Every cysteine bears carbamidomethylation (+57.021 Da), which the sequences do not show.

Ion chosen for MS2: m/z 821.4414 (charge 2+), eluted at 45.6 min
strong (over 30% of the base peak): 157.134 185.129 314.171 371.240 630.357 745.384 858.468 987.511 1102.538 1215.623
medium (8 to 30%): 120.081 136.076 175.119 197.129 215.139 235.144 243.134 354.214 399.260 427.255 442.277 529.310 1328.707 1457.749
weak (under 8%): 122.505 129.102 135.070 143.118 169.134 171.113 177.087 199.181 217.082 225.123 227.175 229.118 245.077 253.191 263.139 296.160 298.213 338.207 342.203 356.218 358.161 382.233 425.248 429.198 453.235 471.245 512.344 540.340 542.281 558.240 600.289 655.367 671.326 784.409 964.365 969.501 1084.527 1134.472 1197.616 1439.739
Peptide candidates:
1) AIEILDELDTSAPVR (99%)
Modifications: none
Formula: C71H120N18O26
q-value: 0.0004
Organism: Methanothermobacter thermautotrophicus
Observed mass: 1640.868 Da
Residues whose order the peaks leave open: A1-I2, P13-V14
Peaks accounted for:
- 157.134: a2
- 169.134: int. PV-CO
- 175.119: y1
- 185.129: b2
- 197.129: int. PV
- 199.181: int. IL-CO
- 215.139: int. IE-CO
- 217.082: int. DT
- 225.123: int. IE-H2O
- 227.175: int. IL
- 229.118: int. LD
- 243.134: int. IE
- 245.077: int. DE
- 296.160: b3-H2O
- 314.171: b3
- 338.207: int. IEI-H2O
- 342.203: int. ILD
- 354.214: y3-NH3
- 356.218: int. IEI
- 358.161: int. LDE
- 371.240: y3
- 399.260: a4
- 425.248: y4-NH3
- 427.255: b4
- 442.277: y4
- 471.245: int. EILD
- 512.344: a5
- 529.310: y5
- 540.340: b5
- 630.357: y6
- 655.367: b6
- 745.384: y7
- 784.409: b7
- 858.468: y8
- 969.501: y9-H2O
- 987.511: y9
- 1084.527: y10-H2O
- 1102.538: y10
- 1197.616: y11-H2O
- 1215.623: y11
- 1328.707: y12
- 1439.739: y13-H2O
- 1457.749: y13

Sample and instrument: Conditions of this sample: organism: SEM1b microbial consortium (Ruminiclostridium thermocellum, Coprothermobacter proteolyticus, Methanothermobacter thermautotrophicus and others); material: cells from culture; medium: spruce cellulose medium; time: 38 h. Digestion of the proteins employed trypsin. These are HCD spectra acquired on Q Exactive.